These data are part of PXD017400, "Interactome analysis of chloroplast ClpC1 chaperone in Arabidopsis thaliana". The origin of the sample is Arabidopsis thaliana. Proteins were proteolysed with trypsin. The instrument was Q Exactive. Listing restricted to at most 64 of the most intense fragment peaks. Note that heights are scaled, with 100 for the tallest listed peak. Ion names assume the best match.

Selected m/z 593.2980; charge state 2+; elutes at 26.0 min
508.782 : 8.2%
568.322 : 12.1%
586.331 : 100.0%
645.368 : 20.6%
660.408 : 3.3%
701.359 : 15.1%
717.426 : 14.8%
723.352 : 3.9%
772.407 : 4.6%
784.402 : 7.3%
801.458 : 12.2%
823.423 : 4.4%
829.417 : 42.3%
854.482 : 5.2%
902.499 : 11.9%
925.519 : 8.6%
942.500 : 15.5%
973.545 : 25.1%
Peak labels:
586.331: y5
701.359: y6
829.417: y8
942.500: y9
568.322: y5-H2O
Rank 1: ENLGADPSNIR [almost certain, 99%]
Molecular formula: C48H80N16O19; Calculated monoisotopic mass: 1184.5786 Da; Mass error: +2.4 ppm; Intensity explained: 59%; Backbone bonds with an ion: 4 of 10; Cleavage: one end was not made by the enzyme